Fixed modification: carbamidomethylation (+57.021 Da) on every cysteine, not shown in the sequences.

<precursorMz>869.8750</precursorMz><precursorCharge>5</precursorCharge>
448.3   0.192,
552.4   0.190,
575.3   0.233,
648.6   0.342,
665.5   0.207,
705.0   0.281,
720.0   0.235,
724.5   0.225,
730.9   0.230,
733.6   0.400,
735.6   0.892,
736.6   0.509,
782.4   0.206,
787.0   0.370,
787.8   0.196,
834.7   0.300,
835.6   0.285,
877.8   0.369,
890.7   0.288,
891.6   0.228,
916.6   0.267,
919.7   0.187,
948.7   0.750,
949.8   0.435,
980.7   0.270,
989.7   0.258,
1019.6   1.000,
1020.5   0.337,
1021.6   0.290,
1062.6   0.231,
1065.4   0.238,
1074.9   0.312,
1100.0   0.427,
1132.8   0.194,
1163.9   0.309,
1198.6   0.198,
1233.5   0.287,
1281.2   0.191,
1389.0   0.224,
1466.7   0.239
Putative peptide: LLSHTLLVTLACHLPNDFTPAVHASLDKFLANVSTVLTSK as its M+1 isotope
How sure: 0.90
PTMs: only the fixed ones
Formula: C197H319N51O57S
Matched intensity: 55%
Backbone bonds with an ion: 13 of 39
Precursor neutral mass: 4344.339 Da (M+1 peak)
Order not fixed by the main ion series: L1-T5, L7-V8, T9-L14, P15-N16, D17-T19, P20-F29, T35-V36, L37-K40
Fragment assignments:
mz,ion
448.3,y4
648.6,y6
735.6,y7
834.7,y8
948.7,y9
1019.6,y10
1132.8,y11
1100.0,y21++
733.6,y21+++
1281.2,y24++
552.4,b5
665.5,b6
877.8,b8
787.0,b14++
736.6,y7 iso1
949.8,y9 iso1
1020.5,y10 iso1

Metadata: Species: Ovis aries. The sample: strain: Ile-de-France; material: granulosa cells from preovulatory follicles; fraction: gel band 4. Digestion enzyme: trypsin. Instrument for these spectra: LTQ Orbitrap Velos. MS2 resolution: low (0.5 m/z tolerance).